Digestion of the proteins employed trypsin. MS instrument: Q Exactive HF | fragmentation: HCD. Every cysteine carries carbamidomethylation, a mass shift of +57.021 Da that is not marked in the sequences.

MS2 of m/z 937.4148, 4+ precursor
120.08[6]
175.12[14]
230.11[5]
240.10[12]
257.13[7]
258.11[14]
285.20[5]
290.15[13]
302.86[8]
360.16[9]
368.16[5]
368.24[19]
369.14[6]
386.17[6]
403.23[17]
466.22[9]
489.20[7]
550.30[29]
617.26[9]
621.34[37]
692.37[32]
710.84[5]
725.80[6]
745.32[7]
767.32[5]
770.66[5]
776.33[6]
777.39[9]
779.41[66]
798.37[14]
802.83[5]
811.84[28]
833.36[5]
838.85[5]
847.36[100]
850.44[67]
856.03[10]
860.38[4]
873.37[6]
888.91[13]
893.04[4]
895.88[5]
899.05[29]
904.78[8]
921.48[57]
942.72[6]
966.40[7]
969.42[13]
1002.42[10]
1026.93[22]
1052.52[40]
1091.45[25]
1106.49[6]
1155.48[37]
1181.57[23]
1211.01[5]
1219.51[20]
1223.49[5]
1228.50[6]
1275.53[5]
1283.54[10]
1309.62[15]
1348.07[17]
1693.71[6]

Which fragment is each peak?
175.12  y1 +R
290.15  y2 +D
403.23  y3 +I
550.30  y4 +F
621.34  y5 +A
692.37  y6 +A
779.41  y7 +S
850.44  y8 +A
921.48  y9 +A
1052.52  y10 +M
1181.57  y11 +E
1309.62  y12 +Q
285.20  b2 +RK
466.22  b3 +T(ph)
725.80  b12 2+
776.33  b13 2+ +T
811.84  b14 2+ +A
1693.71  b15 +A
847.36  b15 2+
895.88  b16 2+ +P
969.42  b17 2+ +F
1026.93  b18 2+ +D
1091.45  b19 2+ +E
1155.48  b20 2+ +Q
770.66  b20 3+
1219.51  b21 2+ +Q
1283.54  b22 2+ +Q
856.03  b22 3+
1348.07  b23 2+ +E
899.05  b23 3+
942.72  b24 3+ +M
966.40  b25 3+ +A
710.84  y13-NH3 2+
368.24  b3-H3PO4
860.38  b7-H2O
767.32  b13-H2O 2+
802.83  b14-H2O 2+
798.37  b15-H3PO4 2+
838.85  b15-NH3 2+
1106.49  b20-H3PO4 2+
1211.01  b21-NH3 2+
230.11  int. AAS
240.10  int. EQ-H2O
257.13  int. QQ
258.11  int. EQ
360.16  int. PFD
368.16  int. EQQ-H2O
386.17  int. EQQ
489.20  int. PFDE
617.26  int. PFDEQ
745.32  int. PFDEQQ
120.08  Imm-F

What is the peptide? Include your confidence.
RKT(ph)PPMSPACEDTAAPFDEQQQEMAASAAFIDR, good, 95%

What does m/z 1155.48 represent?
It is b20 2+ at m/z 1155.48: the first 20 residues (RKTPPMSPACEDTAAPFDEQ), charge 2+.

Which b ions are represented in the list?
b2, b3, b12, b13, b14, b15, b16, b17, b18, b19, b20, b21, b22, b23, b24 and b25.

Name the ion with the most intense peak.
For m/z 847.36, the assignment is b15 2+: the first 15 residues (RKTPPMSPACEDTAA), charge 2+.

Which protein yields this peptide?
MAGUK p55 subfamily member 3 (MPP3, Q13368), residues 511 to 543.